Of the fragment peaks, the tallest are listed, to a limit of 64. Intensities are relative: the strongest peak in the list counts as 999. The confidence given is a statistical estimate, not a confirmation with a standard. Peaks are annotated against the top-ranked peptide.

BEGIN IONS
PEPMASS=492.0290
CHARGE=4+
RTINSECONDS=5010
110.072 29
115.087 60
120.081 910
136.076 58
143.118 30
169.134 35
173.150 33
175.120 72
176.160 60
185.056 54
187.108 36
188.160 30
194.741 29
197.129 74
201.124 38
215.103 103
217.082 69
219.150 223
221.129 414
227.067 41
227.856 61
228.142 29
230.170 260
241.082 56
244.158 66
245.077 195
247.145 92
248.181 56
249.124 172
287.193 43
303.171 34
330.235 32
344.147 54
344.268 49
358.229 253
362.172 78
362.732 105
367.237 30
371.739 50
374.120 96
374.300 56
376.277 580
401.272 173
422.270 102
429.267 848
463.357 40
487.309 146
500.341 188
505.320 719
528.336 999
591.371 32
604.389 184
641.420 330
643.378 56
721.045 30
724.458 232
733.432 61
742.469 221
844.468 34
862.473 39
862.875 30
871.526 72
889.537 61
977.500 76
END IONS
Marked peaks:
* 376.277 = y1
* 505.320 = y2
* 604.389 = y3
* 733.432 = y4
* 862.473 = y5
* 977.500 = y6
* 287.193 = b1
* 358.229 = b2
* 429.267 = b3
* 528.336 = b4
* 641.420 = b5
* 742.469 = b6
* 889.537 = b7
* 487.309 = y2-H2O
* 244.158 = y2-H2O²⁺
* 844.468 = y5-H2O
* 724.458 = b6-H2O
* 871.526 = b7-H2O
* 330.235 = a2
* 401.272 = a3
* 500.341 = a4
* 187.108 = int VD-CO
* 215.103 = int VD
* 217.082 = int DE-CO
* 219.150 = int FV-CO
* 221.129 = int TF-CO
* 227.067 = int DE-H2O
* 245.077 = int DE
* 247.145 = int FV
* 249.124 = int TF
* 344.147 = int VDE
* 362.172 = int FVD
* 374.120 = int DEE
* 120.081 = imm F
* 230.170 = intact tag
Ranking:
1. [+229.1629]-GAAVITFVDEEVEK[+229.1629] - 0.99
Modified residues: a TMT 6/10/11-plex tag on the N-terminus and a TMT 6/10/11-plex tag on K14; Theoretical neutral mass: 1964.0872 Da; Mass error: -0.2 ppm; Matched intensity: 85%; Organism: Drosophila melanogaster; Residues whose order the peaks leave open: none

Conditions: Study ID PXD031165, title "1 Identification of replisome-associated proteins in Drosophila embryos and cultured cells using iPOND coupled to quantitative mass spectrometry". This sample is of Drosophila melanogaster origin. Experimental condition: extract: iPOND streptavidin pull-down of EdU-labelled nascent chromatin; multiplexed conditions: EdU pulse and thymidine chase replicates. Enzyme: trypsin. Spectra were acquired by HCD fragmentation.